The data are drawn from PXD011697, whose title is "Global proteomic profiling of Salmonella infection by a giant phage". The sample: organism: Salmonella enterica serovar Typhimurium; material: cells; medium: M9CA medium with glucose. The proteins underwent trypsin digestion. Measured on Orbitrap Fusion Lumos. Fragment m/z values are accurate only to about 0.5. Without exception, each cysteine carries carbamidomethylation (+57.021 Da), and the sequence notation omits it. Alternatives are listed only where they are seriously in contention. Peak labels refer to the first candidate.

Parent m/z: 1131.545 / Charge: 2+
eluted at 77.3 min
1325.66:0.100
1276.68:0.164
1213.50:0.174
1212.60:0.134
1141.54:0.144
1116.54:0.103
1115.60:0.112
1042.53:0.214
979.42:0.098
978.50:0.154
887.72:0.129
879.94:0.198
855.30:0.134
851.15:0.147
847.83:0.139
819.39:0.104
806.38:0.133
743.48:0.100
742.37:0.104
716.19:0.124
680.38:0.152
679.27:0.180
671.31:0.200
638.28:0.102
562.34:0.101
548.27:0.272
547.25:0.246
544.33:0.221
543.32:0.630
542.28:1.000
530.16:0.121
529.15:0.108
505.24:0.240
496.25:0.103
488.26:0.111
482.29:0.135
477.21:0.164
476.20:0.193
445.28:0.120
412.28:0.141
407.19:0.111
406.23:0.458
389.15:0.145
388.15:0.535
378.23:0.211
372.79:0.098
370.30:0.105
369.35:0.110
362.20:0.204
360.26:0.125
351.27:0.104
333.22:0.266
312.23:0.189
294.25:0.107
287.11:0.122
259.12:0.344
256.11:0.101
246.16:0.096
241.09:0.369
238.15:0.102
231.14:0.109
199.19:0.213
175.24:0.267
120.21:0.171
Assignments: [(175.24, "y1"), (246.16, "y2"), (445.28, "y5"), (542.28, "y6"), (679.27, "y7"), (1042.53, "y10"), (1276.68, "y12"), (851.15, "y16^2"), (259.12, "b2"), (406.23, "b3"), (505.24, "b4"), (562.34, "b5"), (241.09, "b2-H2O"), (742.37, "b7-H2O"), (231.14, "a2"), (378.23, "a3"), (388.15, "y4 or b3-H2O"), (120.21, "Imm-F"), (407.19, "b3 13C")]
Candidate peptides: {"[Acetyl]-DTFVGPTLIAYSM[Oxidation]EHPGAAAR": "85%"}
PTMs: acetylation on the N-terminus and oxidation on M13
Intensity explained: 41%
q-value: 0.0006
Order not shown by the fragments: D1-T2, P6-I9, A10-Y11, S12-E14, G17-A19